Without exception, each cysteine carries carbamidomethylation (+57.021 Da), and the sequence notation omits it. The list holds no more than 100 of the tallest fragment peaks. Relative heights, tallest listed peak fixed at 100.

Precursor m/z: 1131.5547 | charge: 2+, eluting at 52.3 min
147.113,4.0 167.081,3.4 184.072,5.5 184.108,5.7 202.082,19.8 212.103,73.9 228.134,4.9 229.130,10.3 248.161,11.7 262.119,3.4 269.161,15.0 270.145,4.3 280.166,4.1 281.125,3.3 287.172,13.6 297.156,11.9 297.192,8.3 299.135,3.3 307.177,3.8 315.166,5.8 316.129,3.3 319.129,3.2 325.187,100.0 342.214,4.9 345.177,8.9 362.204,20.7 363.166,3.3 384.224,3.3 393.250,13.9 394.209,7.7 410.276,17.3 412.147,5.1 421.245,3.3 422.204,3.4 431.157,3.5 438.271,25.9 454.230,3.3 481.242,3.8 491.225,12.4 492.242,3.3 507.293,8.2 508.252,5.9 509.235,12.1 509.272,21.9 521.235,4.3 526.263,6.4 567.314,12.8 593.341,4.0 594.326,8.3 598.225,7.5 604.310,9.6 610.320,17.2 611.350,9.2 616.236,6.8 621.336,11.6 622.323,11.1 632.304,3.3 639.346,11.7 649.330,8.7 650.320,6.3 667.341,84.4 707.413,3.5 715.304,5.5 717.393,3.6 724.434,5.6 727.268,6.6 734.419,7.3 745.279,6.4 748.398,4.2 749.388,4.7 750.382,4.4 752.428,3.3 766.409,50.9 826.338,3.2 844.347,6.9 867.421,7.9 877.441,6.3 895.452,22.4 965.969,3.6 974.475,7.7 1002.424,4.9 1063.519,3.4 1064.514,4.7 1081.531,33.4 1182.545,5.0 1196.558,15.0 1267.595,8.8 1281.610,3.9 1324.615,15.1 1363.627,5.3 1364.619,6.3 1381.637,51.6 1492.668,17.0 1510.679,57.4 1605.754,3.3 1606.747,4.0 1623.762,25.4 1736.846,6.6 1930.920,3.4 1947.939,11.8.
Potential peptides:
- GGSLPNLIEGGADWEVGTFNTK [0.99]
Mods: none | Formula: C100H152N26O34 | Monoisotopic mass: 2261.0964 Da | Error: -0.7 ppm | Share of listed intensity explained: 80% | Bonds covered: 18 of 21 | Measured neutral mass: 2261.095 Da
Peak assignments:
325.187  internal LPN
667.341  y6
212.103  internal PN
1510.679  y14
1381.637  y13
766.409  y7
1081.531  y9
438.271  internal LPNL
1623.762  y15
895.452  y8
509.272  y4
362.204  y3
202.082  b3
610.320  y5
1492.668  y14-H2O
1324.615  y12
1196.558  y10
287.172  a4
567.314  internal PNLIE
509.235  b6-NH3
297.156  b4-H2O
1947.939  y18
248.161  y2
639.346  b7
621.336  b7-H2O
622.323  b7-NH3
611.350  a7
345.177  y3-NH3
1267.595  y11
649.330  y6-H2O
974.475  y18^2
394.209  b5-H2O
734.419  b8-H2O
1736.846  y16
526.263  b6
877.441  y8-H2O
650.320  y6-NH3
1364.619  y13-NH3
508.252  b6-H2O
315.166  b4
184.108  internal PN-CO
724.434  a8
184.072  b3-H2O
1363.627  y13-H2O
228.134  internal NL
1064.514  y9-NH3
749.388  y7-NH3
748.398  y7-H2O
1606.747  y15-NH3
147.113  y1
965.969  y18-NH3^2
431.157  internal DWE
1063.519  y9-H2O
1930.920  y18-NH3
262.119  internal FN
492.242  y4-NH3
316.129  internal WE
363.166  internal TFN
752.428  b8
1605.754  y15-H2O

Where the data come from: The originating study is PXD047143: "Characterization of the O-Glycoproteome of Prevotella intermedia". Origin (species): Prevotella intermedia ATCC 25611 = DSM 20706. Sample conditions: strain: ATCC 25611. Enzyme: trypsin. Analysis was carried out on Orbitrap Fusion Lumos.